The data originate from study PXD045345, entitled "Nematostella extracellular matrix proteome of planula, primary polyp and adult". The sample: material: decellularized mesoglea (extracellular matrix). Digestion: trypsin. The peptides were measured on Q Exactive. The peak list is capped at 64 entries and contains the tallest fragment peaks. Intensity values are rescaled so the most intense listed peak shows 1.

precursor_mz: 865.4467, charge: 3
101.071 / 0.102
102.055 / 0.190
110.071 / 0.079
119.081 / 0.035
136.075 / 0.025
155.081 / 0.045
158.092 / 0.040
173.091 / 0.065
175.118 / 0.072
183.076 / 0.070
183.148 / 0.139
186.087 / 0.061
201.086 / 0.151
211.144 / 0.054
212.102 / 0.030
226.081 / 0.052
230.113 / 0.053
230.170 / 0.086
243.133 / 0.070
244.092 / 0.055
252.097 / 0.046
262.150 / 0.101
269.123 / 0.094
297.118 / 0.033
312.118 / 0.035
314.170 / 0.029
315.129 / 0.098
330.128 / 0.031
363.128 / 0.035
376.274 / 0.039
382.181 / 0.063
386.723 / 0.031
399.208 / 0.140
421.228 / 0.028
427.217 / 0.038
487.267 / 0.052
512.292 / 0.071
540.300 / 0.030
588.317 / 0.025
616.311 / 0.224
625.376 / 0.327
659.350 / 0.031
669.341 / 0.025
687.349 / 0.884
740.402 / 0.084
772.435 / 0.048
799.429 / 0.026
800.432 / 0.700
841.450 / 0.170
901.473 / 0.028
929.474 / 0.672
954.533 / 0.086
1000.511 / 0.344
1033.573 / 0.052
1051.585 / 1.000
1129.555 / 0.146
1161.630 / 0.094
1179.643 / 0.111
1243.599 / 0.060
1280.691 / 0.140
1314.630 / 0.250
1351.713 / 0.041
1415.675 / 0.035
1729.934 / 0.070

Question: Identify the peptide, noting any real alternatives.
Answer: (tmt)-EGAEAIEAENATQPLTDLLHSR (very strong)

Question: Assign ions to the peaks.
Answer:
y9+: 1051.585
b5+: 687.349
b6+: 800.432
b7+: 929.474
b8+: 1000.511
y5+: 625.376
b11+: 1314.630
b4+: 616.311
immonium E: 102.055
y7+: 841.450
int. AE: 201.086
b9+: 1129.555
y11+: 1280.691
y3+: 399.208
int. PL-CO: 183.148
y10+: 1179.643
immonium Q: 101.071
y2+: 262.150
int. AEN: 315.129
y10-H2O+: 1161.630
whole tag: 230.170
y8+: 954.533
y6+: 740.402
immonium H: 110.071
y1+: 175.118
y4+: 512.292
int. AE-H2O: 183.076
int. IE: 243.133
int. AT: 173.091
y3-NH3+: 382.181
int. NA: 186.087
b10+: 1243.599
int. EN: 244.092
int. PL: 211.144
int. TQ: 230.113
int. EN-H2O: 226.081
b3+: 487.267
y9-H2O+: 1033.573
a6+: 772.435
int. AT-H2O: 155.081
y1-NH3+: 158.092
int. PLTD: 427.217
int. EAE-H2O: 312.118
b12+: 1415.675
int. AEN-H2O: 297.118
a5+: 659.350
int. EAE: 330.128
int. PLTDL: 540.300
int. TQ-H2O: 212.102
int. EAI: 314.170
a7+: 901.473
y7++: 421.228
b5-H2O+: 669.341
a4+: 588.317